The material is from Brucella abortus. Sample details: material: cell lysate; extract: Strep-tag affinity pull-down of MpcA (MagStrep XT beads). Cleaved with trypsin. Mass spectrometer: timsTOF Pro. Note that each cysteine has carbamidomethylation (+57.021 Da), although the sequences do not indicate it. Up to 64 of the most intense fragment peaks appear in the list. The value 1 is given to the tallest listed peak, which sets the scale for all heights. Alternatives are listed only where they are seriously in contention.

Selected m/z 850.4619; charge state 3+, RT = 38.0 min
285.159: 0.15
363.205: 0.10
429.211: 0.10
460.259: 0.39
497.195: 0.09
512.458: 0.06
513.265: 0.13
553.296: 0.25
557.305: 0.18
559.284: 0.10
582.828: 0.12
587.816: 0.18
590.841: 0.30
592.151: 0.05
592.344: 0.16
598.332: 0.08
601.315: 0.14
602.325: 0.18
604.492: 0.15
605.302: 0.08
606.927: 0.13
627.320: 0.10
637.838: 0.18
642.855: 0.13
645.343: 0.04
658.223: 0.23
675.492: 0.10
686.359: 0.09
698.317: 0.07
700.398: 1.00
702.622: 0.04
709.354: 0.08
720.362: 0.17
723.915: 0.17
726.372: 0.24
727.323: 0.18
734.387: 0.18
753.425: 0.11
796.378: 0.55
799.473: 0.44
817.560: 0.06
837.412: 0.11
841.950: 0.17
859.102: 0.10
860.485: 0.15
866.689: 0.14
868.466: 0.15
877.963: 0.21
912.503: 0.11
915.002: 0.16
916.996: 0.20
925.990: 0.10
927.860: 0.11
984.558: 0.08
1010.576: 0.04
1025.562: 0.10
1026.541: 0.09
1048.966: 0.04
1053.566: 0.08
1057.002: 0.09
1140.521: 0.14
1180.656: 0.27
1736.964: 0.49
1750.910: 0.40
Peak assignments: 700.398 = y7, 799.473 = y8, 984.558 = y10, 1180.656 = y12, 590.841 = y12²⁺, 1736.964 = y18, 912.503 = y19²⁺, 285.159 = b3, 513.265 = b5, 627.320 = b6, 726.372 = b7, 1750.910 = b18, 860.485 = y18-NH3²⁺, 709.354 = b7-NH3, 796.378 = b8-NH3, 363.205 = int. PPPA, 460.259 = int. PPPPA, 557.305 = int. PPPPPA
Assignment: LGNLDNVSPPPPPAPVNAVPAGTVQK
Reliability: fairly confident, 90%
Monoisotopic mass: 2548.3649 Da; Precursor error: -0.4 ppm; Backbone bonds with an ion: 9 of 25; Protein: Outer membrane lipoprotein omp19 (omp19, P0C109); Residues: 26-51; Taxon: Brucella abortus; Order not fixed by the main ion series: L1-N3, L4-D5, P9-A14, P15-V16, N17-A18, P20-K26